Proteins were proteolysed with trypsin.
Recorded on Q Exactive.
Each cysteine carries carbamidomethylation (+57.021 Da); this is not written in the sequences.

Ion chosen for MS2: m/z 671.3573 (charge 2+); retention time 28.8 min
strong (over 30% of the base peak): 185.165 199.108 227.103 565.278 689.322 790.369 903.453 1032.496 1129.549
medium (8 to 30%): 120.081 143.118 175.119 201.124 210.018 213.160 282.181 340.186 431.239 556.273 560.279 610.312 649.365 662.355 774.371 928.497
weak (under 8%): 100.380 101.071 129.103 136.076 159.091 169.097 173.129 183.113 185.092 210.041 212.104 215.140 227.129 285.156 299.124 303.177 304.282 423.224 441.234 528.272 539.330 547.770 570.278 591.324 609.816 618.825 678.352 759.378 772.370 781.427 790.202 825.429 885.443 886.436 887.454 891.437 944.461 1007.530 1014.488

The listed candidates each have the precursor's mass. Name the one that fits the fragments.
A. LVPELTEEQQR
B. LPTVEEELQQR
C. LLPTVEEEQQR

LVPELTEEQQR, listed as A. Totals of matched b and y ions: 11 for A, 3 for B and 5 for C.

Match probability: 99%
Annotation:
m/z 175.119: y1
m/z 303.177: y2
m/z 431.239: y3
m/z 560.279: y4
m/z 689.322: y5
m/z 790.369: y6
m/z 903.453: y7
m/z 1032.496: y8
m/z 1129.549: y9
m/z 565.278: y9++
m/z 213.160: b2
m/z 885.443: y7-H2O
m/z 1014.488: y8-H2O
m/z 556.273: y9-H2O++
m/z 185.165: a2
m/z 662.355: prec-H2O++
m/z 199.108: int PE-CO
m/z 215.140: int LT
m/z 227.103: int PE
m/z 340.186: int PEL
m/z 441.234: int PELT
m/z 570.278: int PELTE
m/z 101.071: Imm-Q